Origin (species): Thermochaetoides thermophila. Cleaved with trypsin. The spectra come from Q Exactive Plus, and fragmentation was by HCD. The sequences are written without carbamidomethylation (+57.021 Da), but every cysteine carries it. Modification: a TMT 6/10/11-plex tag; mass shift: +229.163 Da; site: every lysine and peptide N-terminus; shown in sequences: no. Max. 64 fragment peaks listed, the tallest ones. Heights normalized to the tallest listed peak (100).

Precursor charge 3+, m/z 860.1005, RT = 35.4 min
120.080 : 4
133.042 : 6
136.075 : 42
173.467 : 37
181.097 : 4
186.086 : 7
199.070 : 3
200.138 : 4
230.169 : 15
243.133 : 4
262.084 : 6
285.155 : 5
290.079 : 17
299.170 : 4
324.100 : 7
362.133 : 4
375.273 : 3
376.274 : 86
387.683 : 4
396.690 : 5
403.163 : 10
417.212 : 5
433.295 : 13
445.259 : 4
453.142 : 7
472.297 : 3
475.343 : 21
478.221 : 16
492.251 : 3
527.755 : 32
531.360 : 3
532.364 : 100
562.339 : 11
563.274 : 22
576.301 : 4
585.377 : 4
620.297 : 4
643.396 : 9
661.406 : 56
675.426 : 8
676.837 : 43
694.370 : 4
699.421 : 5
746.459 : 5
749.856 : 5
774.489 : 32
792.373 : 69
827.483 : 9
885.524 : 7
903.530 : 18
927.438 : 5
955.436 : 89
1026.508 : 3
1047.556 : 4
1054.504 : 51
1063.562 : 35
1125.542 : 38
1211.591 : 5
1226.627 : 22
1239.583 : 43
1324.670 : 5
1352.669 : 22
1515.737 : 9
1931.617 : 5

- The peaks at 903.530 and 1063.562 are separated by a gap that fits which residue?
  The residue mass of cysteine (C) with carbamidomethylation is 160.031, which matches the gap of 160.032.

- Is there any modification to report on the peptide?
  Modifications to report: none.

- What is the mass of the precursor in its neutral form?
  First m/z − 1.00728, then × 3: 2577.280 Da.

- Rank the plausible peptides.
  #1 TNMTDYVANLYCELEGVK (99%)

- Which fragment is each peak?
  y1 at 376.274; y2 at 475.343; y3 at 532.364; y4 at 661.406; y5 at 774.489; y6 at 903.530; y7 at 1063.562; y8 at 1226.627; b2 at 445.259; b3 at 576.301; b5 at 792.373; b6 at 955.436; b7 at 1054.504; b8 at 1125.542; b9 at 1239.583; b10 at 1352.669; b11 at 1515.737; y4-H2O at 643.396; y6-H2O at 885.524; a6 at 927.438; a7 at 1026.508; a9 at 1211.591; a10 at 1324.670; AN internal at 186.086; EL internal at 243.133; CE-CO internal at 262.084; VAN internal at 285.155; CE internal at 290.079; ANL internal at 299.170; YC internal at 324.100; CEL internal at 403.163; YCE internal at 453.142; immonium C(cam) at 133.042; immonium Y at 136.075; cleaved tag at 230.169

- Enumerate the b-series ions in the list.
  b2, b3, b5, b6, b7, b8, b9, b10 and b11.

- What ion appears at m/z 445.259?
  The peak at m/z 445.259 is b2: the first 2 residues (TN), charge 1+.

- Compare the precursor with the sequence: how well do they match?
  Error -2.5 ppm vs. calculated m/z 860.1026.

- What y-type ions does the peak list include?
  y1, y2, y3, y4, y5, y6, y7 and y8.